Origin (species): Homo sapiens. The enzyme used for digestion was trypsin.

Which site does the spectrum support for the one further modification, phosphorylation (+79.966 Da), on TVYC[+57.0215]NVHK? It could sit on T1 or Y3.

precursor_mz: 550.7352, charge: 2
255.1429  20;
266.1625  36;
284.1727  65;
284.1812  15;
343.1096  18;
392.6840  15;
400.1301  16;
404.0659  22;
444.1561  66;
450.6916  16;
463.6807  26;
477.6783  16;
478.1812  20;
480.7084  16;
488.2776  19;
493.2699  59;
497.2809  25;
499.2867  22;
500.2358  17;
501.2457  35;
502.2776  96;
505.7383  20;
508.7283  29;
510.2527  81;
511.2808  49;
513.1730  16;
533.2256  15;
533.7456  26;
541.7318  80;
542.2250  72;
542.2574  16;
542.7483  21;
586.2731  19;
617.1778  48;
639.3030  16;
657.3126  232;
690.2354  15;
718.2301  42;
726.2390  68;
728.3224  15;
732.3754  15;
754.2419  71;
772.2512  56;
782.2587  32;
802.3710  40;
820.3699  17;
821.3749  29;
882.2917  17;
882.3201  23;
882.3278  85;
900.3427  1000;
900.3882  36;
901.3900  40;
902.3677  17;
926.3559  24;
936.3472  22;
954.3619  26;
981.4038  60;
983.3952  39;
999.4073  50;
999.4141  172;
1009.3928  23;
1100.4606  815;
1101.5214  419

The modified site is Y3, giving TVY[+79.9663]C[+57.0215]NVHK. Localization to Y3 is in line with y6 at 900.3427 and y7 at 999.4141; localization to T1 is not.

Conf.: high
Matched peaks: 284.1727 = y2; 497.2809 = y4; 657.3126 = y5; 900.3427 = y6; 999.4141 = y7; 444.1561 = b3; 718.2301 = b5; 954.3619 = b7; 477.6783 = b7++; 266.1625 = y2-H2O; 936.3472 = b7-H2O; 690.2354 = a5; 926.3559 = a7; 541.7318 = parent-H2O++; 542.2250 = parent-NH3++; 1100.4606 = parent; 617.1778 = internal VY[+79.9663]C[+57.0215]N